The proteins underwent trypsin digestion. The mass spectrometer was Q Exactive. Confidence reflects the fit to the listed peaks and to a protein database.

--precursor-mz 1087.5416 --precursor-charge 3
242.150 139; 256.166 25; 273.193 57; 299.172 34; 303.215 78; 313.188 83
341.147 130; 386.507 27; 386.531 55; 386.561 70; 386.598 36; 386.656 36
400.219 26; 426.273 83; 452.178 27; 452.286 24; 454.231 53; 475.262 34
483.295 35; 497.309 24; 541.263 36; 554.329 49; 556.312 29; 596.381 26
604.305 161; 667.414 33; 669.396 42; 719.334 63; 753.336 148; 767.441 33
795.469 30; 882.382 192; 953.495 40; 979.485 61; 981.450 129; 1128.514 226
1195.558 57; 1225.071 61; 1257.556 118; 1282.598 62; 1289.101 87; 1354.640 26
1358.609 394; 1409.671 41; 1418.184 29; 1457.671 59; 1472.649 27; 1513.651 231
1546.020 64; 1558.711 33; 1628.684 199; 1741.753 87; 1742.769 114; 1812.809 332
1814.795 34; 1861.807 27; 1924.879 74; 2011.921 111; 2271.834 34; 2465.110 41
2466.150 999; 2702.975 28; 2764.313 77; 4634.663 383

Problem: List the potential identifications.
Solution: AIAK(ac)AGLQPGADISIALDC(cam)ASSELFDEGDRK
Confidence: 0.90
Close rivals: nothing close

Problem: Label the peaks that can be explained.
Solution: 303.215 is y2+, 475.262 is y4+, 604.305 is y5+, 719.334 is y6+, 979.485 is y8+, 1195.558 is y10+, 1282.598 is y11+, 1513.651 is y13+, 1628.684 is y14+, 1812.809 is y16+, 2466.150 is y23+, 2764.313 is y26+, 1418.184 is y27++, 256.166 is b3+, 426.273 is b4+, 497.309 is b5+, 554.329 is b6+, 667.414 is b7+, 795.469 is b8+, 1225.071 is y23-NH3++, 1289.101 is y24-NH3++, 1409.671 is y27-NH3++, 242.150 is int(AK(ac)), 299.172 is int(K(ac)AG), 313.188 is int(AK(ac)A), 341.147 is int(PGAD), 454.231 is int(PGADI), 541.263 is int(PGADIS)